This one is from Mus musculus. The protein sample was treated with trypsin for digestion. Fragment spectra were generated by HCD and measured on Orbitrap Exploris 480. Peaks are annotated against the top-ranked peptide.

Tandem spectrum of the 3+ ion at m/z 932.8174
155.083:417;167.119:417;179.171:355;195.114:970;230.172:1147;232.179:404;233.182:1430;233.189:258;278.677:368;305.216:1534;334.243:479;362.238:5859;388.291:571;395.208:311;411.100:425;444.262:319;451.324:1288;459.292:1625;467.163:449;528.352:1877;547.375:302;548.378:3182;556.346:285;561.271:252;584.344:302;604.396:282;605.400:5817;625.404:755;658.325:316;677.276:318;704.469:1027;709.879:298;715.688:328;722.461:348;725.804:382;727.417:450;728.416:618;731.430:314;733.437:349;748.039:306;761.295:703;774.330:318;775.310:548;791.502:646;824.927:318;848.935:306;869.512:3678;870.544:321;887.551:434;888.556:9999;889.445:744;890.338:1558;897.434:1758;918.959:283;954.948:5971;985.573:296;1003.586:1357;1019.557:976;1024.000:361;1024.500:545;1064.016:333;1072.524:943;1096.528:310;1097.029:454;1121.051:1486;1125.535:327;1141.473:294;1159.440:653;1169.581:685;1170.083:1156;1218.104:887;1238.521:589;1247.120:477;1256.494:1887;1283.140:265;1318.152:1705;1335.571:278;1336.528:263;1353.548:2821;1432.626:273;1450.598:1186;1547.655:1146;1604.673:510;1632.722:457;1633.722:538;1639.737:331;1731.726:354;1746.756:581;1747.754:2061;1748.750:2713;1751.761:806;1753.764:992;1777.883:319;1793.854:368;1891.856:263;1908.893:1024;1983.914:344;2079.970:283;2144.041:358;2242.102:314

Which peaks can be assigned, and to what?
y1 +K[TMTpro]: 451.32
y2 +P: 548.38
y3 +G: 605.40
y4 +V: 704.47
y5 +S: 791.50
y6 +P: 888.56
y7 +D: 1003.59
y12^2: 824.93
y13 +E: 1777.88
y13^2: 889.45
y16^2 +PGD: 1024.00
y17 +P: 2144.04
y17^2: 1072.52
y18^2 +P: 1121.05
y19^2 +P: 1169.58
y20^2 +P: 1218.10
b1 +[TMTpro]-G: 362.24
b2 +P: 459.29
b3 +P: 556.35
b8: 1019.56
b11^2 +ENR: 709.88
b14 +EMD: 1793.85
b14^2: 897.43
b15 +D: 1908.89
b15^2: 954.95
b18^2 +PSV: 1096.53
y6-H2O: 870.54
y7-H2O: 985.57
y17-NH3^2: 1064.02
b15-NH3: 1891.86
a1: 334.24
a3: 528.35
internal PG: 155.08
internal PP-CO: 167.12
internal PP: 195.11
internal PPPPGD: 561.27
tag ion: 305.22
y16^2 M+1: 1024.50
b18^2 M+1: 1097.03
y19^2 M+1: 1170.08

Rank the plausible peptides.
[TMTpro]-GPPPPPGDENREMDDPSVGPK[TMTpro]
How sure: confident, 99%
Alternatives: -

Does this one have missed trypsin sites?
1 left uncut: after R11.